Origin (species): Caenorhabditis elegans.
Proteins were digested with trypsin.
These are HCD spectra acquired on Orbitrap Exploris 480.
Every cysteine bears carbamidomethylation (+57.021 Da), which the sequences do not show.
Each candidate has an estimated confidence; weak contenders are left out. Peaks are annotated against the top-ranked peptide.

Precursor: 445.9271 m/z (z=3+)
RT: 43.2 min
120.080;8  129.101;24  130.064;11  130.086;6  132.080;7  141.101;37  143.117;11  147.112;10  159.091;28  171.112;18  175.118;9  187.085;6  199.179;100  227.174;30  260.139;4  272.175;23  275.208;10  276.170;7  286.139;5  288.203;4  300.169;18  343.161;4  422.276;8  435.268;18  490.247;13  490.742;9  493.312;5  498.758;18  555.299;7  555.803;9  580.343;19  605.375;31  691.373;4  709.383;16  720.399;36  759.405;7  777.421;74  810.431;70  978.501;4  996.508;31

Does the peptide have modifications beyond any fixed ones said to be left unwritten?
No, none.

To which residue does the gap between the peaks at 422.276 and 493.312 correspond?
Taking the difference yields 71.036, in agreement with alanine (A), residue mass 71.037.

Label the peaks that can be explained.
147.112 y1 | 275.208 y2 | 422.276 y3 | 493.312 y4 | 580.343 y5 | 709.383 y6 | 810.431 y7 | 996.508 y8 | 498.758 y8²⁺ | 555.299 y9²⁺ | 227.174 b2 | 129.101 y1-H2O | 130.086 y1-NH3 | 691.373 y6-H2O | 978.501 y8-H2O | 490.247 y8-NH3²⁺ | 199.179 a2 | 272.175 IW-CO internal | 276.170 FK internal | 300.169 IW internal | 120.080 immonium F | 159.091 immonium W | 555.803 y9²⁺ M+1

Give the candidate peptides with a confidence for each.
LIIWTESAFKK - 0.99